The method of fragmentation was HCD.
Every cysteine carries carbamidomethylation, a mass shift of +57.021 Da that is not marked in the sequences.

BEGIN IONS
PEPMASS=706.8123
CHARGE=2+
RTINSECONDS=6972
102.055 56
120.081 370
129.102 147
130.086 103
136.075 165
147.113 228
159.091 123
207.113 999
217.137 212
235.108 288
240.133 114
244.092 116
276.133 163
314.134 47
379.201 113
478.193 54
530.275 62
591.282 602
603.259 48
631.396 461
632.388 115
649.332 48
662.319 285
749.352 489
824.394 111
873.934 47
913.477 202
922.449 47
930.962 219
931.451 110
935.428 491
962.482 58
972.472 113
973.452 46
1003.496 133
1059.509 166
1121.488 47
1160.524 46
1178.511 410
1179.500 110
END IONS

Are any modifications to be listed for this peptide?
No modification to report.

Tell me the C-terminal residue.
K, lysine.

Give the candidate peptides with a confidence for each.
SFGGEWSAPDTMK (99%)

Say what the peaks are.
102.06 immonium E
120.08 immonium F
129.10 y1-H2O
130.09 y1-NH3
147.11 y1
159.09 immonium W
207.11 a2
235.11 b2
244.09 internal-GGE
314.13 internal-PDT
379.20 y3
478.19 b5
591.28 y5
662.32 y6
749.35 y7
935.43 y8
1121.49 y10
1178.51 y11

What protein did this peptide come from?
Tripartite motif-containing protein 29 (TRIM29, Q14134), residues 457 to 469.

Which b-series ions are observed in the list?
b2 and b5.

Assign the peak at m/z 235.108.
m/z: 235.108 | Ion: b2 | Description: the first 2 residues (SF), charge 1+

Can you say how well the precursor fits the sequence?
Computed m/z 706.8112, giving +1.6 ppm error.